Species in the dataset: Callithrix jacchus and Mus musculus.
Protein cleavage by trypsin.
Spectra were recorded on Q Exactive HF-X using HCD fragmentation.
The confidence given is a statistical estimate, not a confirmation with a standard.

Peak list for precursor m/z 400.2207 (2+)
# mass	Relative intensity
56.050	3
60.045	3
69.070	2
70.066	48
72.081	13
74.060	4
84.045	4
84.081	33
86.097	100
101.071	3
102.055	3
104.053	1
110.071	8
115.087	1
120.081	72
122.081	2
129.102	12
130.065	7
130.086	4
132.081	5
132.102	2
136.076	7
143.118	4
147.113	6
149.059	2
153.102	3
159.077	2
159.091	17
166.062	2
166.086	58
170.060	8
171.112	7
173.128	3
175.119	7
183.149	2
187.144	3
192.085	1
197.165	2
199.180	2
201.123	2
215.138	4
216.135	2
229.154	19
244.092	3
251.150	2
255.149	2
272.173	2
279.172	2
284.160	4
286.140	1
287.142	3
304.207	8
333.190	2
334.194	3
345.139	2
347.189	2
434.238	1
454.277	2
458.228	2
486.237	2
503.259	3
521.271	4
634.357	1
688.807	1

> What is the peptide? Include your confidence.
  KSFASLF: 85%

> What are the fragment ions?
imm S: 60.05
imm K-NH3: 84.08
imm L/I: 86.10
imm F: 120.08
internal AS: 159.08
y1: 166.09
internal SL-CO: 173.13
internal SL: 201.12
b2: 216.14
y2: 279.17
b4: 434.24
b5-H2O: 503.26
b5: 521.27
b6: 634.36